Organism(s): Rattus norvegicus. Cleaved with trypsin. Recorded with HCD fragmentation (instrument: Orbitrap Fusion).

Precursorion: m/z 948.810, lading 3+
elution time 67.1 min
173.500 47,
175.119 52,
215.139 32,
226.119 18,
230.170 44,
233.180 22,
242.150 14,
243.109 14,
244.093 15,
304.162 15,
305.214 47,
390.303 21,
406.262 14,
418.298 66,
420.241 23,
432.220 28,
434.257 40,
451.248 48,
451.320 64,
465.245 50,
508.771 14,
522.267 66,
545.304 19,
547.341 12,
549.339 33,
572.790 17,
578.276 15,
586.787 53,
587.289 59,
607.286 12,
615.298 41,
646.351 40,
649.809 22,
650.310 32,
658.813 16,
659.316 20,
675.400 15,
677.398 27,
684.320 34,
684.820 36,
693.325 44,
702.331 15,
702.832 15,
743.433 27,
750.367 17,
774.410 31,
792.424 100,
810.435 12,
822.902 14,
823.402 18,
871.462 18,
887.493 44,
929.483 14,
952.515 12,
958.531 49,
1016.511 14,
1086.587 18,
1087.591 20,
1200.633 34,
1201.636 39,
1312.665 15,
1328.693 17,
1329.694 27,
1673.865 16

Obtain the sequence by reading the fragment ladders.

Neutral precursor mass: 2843.408 Da, from m/z 948.810 at charge 3+.

y ions in order from the C-terminus, measured from water plus a proton (19.018):
y1 175.119: +156.101 = R
y2 304.162: +129.043 = E
y3 432.220: +128.058 = Q
y4 545.304: +113.084 = L/I
y5 646.351: +101.047 = T
y6 774.410: +128.059 = Q
y7 887.493: +113.083 = L/I
y8 958.531: +71.038 = A
y9 1086.587: +128.056 = Q
y10 1200.633: +114.046 = N
y11 1328.693: +128.060 = Q
Mass difference, last y ion to MH+: 1515.72 = an unresolved gap

The b series goes from the N-terminus, and its starting value is a proton (1.007):
b1 418.298: +417.291 = L/I with the terminal +304.21
b2 549.339: +131.041 = M
b3 677.398: +128.059 = Q
b4 792.424: +115.026 = D
b5 929.483: +137.059 = H

From b 929.483, y 1328.693 and the neutral mass: 587.25 = an unresolved gap

The steps fix (+304.21)-LMQDH<587.25>QNQALQTLQER, where a mass stands for residues that they leave open. Leu and Ile weigh the same, so both are written L.

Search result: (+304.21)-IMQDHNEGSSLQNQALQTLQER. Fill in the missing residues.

587.25: NEGSSL, 587.255 by calculation
Calculated mass 2843.416 Da; observed 2843.408 Da.

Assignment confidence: 99%
Assigned peaks:
175.119  y1
304.162  y2
432.220  y3
545.304  y4
646.351  y5
774.410  y6
887.493  y7
958.531  y8
1086.587  y9
1200.633  y10
1328.693  y11
418.298  b1
549.339  b2
677.398  b3
792.424  b4
929.483  b5
465.245  b5++
522.267  b6++
586.787  b7++
615.298  b8++
658.813  b9++
702.331  b10++
822.902  b12++
578.276  b7-NH3++
649.809  b9-H2O++
693.325  b10-H2O++
390.303  a1
215.139  int(TL)
242.150  int(LQ)
243.109  int(QN)
244.093  int(QD)
305.214  intact tag
587.289  b7++ isotope
650.310  b9-H2O++ isotope
659.316  b9++ isotope
702.832  b10++ isotope
823.402  b12++ isotope
1087.591  y9 isotope
1201.636  y10 isotope
1329.694  y11 isotope